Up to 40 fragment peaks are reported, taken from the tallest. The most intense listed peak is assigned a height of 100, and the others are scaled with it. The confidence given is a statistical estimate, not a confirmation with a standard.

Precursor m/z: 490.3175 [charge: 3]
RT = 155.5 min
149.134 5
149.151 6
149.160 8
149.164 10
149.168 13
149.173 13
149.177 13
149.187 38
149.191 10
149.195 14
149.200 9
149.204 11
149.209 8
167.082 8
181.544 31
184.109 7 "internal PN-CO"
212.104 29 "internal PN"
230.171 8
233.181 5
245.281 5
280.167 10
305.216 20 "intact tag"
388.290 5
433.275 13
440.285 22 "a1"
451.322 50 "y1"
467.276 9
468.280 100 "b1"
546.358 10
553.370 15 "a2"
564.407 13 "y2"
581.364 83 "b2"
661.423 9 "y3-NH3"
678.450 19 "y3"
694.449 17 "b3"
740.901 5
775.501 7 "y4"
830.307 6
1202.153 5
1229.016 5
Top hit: (tmtpro)-YLIPNIK(tmtpro)
Assignment confidence: 99%
Cleavages seen: 6 of 6
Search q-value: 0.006
Source protein: DmX-like protein 2 (Dmxl2, Q8BPN8)
Residues: 1161-1167
Protein's organism: Mus musculus

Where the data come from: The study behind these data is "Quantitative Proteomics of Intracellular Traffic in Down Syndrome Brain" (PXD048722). Taxon: Mus musculus. The sample: strain: Ts65Dn x B6C3F1 offspring; material: cerebral cortex synaptic fraction; extract: Triton-insoluble synaptic fraction. The proteins were cleaved with trypsin. Instrument of acquisition: Orbitrap Fusion.